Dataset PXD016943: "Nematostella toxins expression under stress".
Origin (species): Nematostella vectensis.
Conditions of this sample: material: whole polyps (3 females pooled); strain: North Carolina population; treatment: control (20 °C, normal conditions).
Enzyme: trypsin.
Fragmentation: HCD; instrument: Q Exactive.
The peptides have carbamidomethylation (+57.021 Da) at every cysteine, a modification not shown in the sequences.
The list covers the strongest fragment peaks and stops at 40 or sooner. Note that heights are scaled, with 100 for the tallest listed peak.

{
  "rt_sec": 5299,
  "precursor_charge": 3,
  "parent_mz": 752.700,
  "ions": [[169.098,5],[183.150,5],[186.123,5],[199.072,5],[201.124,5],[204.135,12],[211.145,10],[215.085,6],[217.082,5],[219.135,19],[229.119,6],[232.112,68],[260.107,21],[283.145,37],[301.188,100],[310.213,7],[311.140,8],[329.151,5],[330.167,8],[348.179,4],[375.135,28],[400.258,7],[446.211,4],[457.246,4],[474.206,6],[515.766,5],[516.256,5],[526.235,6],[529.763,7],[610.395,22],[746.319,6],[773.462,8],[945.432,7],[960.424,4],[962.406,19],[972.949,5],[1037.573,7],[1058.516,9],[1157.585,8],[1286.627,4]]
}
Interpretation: CVDVGDGKCEVTYYPLVPGK [90%]
PTMs: only the fixed ones; Theoretical neutral mass: 2255.0602 Da; Bond coverage: 9 of 19; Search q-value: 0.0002; Protein: Calponin-homology (CH) domain-containing protein (NEMVEDRAFT_v1g239614, A7RNL3); Position in protein: 1052-1071; Taxon: Nematostella vectensis; Observed mass: 2255.078 Da; Stretches of unproven order: C1-V2, G5-V11, T12-Y13, P15-L16, G19-K20
Ion assignments: 301.188 -> y3, 232.112 -> a2, 375.135 -> b3, 610.395 -> y6, 260.107 -> b2, 204.135 -> y2, 211.145 -> internal-PL, 330.167 -> internal-EVT, 773.462 -> y7, 310.213 -> internal-PLV, 400.258 -> y4, 1037.573 -> y9, 229.119 -> internal-EV, 474.206 -> b4, 183.150 -> internal-PL-CO, 201.124 -> internal-VT, 186.123 -> y2-H2O, 446.211 -> a4